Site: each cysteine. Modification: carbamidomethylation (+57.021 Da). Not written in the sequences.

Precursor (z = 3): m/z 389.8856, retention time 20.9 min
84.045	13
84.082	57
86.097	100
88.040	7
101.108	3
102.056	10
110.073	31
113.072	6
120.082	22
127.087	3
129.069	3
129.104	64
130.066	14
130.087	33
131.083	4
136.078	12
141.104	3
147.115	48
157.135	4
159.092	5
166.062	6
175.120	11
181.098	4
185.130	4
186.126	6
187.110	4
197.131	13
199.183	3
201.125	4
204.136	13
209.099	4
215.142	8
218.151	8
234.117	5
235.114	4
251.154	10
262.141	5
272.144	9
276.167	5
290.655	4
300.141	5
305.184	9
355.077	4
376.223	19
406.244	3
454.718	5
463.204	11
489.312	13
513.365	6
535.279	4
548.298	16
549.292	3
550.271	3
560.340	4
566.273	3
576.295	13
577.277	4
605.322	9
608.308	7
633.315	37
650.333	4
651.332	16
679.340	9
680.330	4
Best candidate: IHGGGWALASAK
Confidence in the match: 99%
Mods: none
Molecular formula: C53H82N16O14
Explained intensity: 54%
Backbone bonds with an ion: 7 of 11
From protein: Neutral cholesterol ester hydrolase 1 (NCEH1, Q6PIU2)
Location: 112-123
Protein's organism: Homo sapiens
Peptide ends: one end was not made by the enzyme
Stretches of unproven order: I1-H2, G3-W6
Fragment matches: 84.08 (immonium K-17); 86.10 (immonium L/I); 101.11 (immonium K); 110.07 (immonium H); 129.10 (y1-18); 130.09 (y1-17); 147.12 (y1); 159.09 (immonium W); 201.13 (y2-17); 218.15 (y2); 251.15 (b2); 305.18 (y3); 376.22 (y4); 489.31 (y5); 560.34 (y6); 608.31 (b6); 679.34 (b7)

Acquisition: The biological source of the sample is Homo sapiens. Sample details: strain: HK-2; material: cells. The peptides come from proteins digested with trypsin. These are HCD spectra acquired on Q Exactive.